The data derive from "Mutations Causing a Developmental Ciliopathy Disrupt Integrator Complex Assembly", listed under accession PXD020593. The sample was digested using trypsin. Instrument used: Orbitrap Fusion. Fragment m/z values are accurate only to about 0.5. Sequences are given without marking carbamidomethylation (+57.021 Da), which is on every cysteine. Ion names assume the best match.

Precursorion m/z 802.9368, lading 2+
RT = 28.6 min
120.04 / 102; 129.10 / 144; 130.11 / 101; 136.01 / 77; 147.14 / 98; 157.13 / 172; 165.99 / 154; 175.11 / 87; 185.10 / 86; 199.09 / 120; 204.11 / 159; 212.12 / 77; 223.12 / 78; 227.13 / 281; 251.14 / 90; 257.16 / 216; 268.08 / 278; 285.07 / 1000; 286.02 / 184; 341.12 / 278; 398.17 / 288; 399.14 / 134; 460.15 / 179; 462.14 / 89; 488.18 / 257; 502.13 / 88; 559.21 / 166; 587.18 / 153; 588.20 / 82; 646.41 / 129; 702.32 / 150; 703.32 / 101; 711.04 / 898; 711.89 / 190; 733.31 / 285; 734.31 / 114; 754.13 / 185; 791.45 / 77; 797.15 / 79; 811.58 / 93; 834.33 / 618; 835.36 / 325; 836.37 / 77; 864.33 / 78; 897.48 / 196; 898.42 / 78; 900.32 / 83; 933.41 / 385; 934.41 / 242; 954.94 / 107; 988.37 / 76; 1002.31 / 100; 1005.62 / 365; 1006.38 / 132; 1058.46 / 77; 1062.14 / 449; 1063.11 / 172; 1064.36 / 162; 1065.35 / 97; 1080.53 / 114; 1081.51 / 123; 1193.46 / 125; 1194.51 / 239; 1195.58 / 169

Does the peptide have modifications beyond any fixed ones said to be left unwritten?
No, there is none to report.

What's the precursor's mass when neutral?
The expression (m/z − 1.00728) × 2 evaluates to 1603.859 Da.

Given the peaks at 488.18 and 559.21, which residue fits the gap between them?
The interval measures 71.03 and matches alanine (A), residue mass 71.04.

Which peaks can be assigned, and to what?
[(120.04, "immonium F"), (157.13, "a2 or y1-H2O"), (175.11, "y1"), (185.10, "b2"), (488.18, "y4"), (559.21, "y5"), (646.41, "y6"), (711.04, "y13^2"), (733.31, "y7"), (734.31, "y7 iso1"), (834.33, "y8"), (835.36, "y8 iso1"), (933.41, "y9"), (934.41, "y9 iso1"), (1080.53, "y10"), (1194.51, "y11"), (1195.58, "y11 iso1")]

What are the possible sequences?
AIPENFVTSSASLLR
Estimated confidence: very high, 99%